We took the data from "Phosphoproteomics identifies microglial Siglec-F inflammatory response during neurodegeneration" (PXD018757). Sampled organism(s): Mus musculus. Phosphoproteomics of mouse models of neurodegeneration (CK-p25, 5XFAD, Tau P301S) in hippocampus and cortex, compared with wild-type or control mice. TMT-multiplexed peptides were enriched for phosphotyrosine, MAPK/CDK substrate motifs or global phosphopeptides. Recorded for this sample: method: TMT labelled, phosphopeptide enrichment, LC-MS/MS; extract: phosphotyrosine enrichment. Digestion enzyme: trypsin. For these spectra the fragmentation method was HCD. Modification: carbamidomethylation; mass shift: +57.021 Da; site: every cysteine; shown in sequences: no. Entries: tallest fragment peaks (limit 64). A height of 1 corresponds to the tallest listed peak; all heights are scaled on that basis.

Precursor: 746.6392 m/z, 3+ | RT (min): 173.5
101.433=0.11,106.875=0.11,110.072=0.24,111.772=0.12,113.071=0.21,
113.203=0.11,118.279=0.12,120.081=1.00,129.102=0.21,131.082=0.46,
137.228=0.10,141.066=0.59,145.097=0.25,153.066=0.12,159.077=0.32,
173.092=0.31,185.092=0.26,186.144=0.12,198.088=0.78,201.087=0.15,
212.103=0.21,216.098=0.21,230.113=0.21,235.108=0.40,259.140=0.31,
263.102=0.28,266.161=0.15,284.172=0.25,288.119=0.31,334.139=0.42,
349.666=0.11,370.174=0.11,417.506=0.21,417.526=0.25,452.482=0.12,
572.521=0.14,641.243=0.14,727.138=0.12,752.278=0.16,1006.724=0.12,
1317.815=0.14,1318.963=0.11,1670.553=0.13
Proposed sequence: GTGATADFADVAEDFENY(+79.97)HK, weak
Assigned peaks: 110.072: immonium H; 120.081: immonium F; 129.102: y1-H2O; 131.082: a2; 141.066: b2-H2O; 145.097: int AT-CO; 159.077: b2; 173.092: int AT; 198.088: b3-H2O; 201.087: int AE; 212.103: int TGA-H2O; 216.098: b3; 230.113: int TGA; 235.108: int DF-CO; 263.102: int DF; 266.161: y2-H2O; 284.172: y2; 288.119: int TAD; 334.139: int ADF; 370.174: b5-H2O; 641.243: y4; 752.278: y5-H2O